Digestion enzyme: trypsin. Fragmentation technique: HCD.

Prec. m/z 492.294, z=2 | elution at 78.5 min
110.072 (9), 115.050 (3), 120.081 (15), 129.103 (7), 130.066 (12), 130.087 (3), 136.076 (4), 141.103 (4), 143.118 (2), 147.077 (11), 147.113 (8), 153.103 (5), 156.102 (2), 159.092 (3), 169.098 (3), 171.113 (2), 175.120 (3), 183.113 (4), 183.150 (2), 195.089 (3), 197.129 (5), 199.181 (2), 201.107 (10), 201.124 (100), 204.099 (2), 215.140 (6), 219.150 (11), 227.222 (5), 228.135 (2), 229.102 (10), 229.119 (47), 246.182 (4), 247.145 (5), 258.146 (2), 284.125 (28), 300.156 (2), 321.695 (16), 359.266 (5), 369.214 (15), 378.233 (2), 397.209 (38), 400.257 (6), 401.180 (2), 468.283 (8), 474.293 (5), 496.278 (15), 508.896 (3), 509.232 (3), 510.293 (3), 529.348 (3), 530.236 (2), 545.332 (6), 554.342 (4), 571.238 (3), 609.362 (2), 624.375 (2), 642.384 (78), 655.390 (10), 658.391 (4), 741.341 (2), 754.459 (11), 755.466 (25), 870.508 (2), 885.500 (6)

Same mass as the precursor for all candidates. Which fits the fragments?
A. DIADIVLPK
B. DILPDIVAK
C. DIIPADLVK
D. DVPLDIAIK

Choice C, DIIPADLVK. In terms of matched b and y ions, the counts are 5 for A, 7 for B, 10 for C and 1 for D.

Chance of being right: 99%
Explained peaks: y1-H2O (129.103), y1-NH3 (130.087), internal PA-CO (141.103), y1 (147.113), internal PA (169.098), a2 (201.124), b2 (229.119), y2 (246.182), internal PAD (284.125), internal ADL (300.156), y6^2 (321.695), y3 (359.266), internal IPAD (397.209), y4 (474.293), internal PADLV (496.278), b5 (510.293), y5 (545.332), y6-H2O (624.375), y6 (642.384), y7 (755.466)